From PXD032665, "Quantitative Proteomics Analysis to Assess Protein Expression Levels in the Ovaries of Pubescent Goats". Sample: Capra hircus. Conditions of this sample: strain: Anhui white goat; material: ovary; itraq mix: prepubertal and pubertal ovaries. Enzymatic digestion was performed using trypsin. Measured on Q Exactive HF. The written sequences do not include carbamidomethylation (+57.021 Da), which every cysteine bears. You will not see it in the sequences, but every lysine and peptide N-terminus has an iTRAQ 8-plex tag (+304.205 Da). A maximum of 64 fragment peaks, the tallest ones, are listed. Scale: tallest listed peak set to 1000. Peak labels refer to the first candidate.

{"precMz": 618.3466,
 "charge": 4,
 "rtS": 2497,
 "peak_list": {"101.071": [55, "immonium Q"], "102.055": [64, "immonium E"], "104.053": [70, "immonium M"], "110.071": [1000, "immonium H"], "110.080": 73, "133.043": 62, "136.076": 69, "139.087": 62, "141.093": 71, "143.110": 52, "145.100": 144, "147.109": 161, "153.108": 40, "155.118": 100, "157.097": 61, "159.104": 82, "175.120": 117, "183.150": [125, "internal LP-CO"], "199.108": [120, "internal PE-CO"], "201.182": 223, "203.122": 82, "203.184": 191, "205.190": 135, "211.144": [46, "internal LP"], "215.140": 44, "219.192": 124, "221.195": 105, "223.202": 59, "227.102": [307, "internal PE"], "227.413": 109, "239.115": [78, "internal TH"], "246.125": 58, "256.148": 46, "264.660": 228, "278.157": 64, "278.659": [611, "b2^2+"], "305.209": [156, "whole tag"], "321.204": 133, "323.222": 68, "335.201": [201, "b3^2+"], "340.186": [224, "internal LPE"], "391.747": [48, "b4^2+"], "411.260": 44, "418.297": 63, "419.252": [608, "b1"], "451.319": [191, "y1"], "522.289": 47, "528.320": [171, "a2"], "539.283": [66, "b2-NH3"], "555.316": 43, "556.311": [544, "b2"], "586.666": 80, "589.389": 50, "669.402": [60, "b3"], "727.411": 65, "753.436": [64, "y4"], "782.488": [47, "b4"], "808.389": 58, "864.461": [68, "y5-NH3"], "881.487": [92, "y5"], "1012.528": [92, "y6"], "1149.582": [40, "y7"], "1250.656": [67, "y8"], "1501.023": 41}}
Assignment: NHLLPEIVTHMQSSQK
Match confidence: 0.99
Molecular formula: C94[13C]14H180N30[15N]2O31S | Monoisotopic mass: 2469.3623 Da | Intensity explained: 62% | Bonds covered: 10 of 15 | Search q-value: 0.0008 | Measured neutral mass: 2469.357 Da